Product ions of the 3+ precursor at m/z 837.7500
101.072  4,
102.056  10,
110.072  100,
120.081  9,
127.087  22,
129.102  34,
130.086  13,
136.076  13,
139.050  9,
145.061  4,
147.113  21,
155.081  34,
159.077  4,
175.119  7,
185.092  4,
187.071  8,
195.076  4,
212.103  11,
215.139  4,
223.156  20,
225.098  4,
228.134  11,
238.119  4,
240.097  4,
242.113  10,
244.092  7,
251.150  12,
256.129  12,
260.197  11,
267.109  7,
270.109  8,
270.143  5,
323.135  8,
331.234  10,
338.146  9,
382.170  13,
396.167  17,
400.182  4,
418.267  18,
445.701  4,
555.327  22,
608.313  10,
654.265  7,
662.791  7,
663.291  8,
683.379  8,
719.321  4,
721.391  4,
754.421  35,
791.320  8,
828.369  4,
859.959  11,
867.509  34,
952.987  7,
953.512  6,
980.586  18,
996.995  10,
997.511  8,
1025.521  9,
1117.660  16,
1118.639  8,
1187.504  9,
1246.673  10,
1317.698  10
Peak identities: y1 +K = 147.11; y2 +I = 260.20; y3 +A = 331.23; y4 +S = 418.27; y5 +H = 555.33; y6 +Q = 683.38; y7 +A = 754.42; y8 +I = 867.51; y9 +L = 980.59; y10 +H = 1117.66; y11 +E = 1246.67; y16++ = 859.96; y18++ +GE = 952.99; y1-H2O = 129.10; y1-NH3 = 130.09; internal GS = 145.06; internal TG = 159.08; internal GE = 187.07; internal HL-CO = 223.16; internal HS = 225.10; internal EN = 244.09; internal HL = 251.15; internal EH = 267.11; internal AEH = 338.15; imm(Q) = 101.07; imm(E) = 102.06; imm(H) = 110.07
Candidates:
1. (ac)-M(ox)TATGSGENSTVAEHLIAQHSAIK: highly likely
Calculated monoisotopic mass: 2510.2071 Da
Bonds covered: 13 of 23
Species: Homo sapiens
Observed mass: 2510.228 Da

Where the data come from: Sampled organism(s): Homo sapiens. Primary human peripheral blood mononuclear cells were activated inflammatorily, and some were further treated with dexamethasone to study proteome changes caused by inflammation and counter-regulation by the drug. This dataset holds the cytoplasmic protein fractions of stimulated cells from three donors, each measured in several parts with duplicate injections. Experimental condition: material: peripheral blood mononuclear cells; treatment: inflammatory stimulation; extract: cytoplasmic protein fraction; method: Q Exactive, shotgun LC-MS/MS. Peptides were produced with trypsin as the protease. Peptides were fragmented with HCD.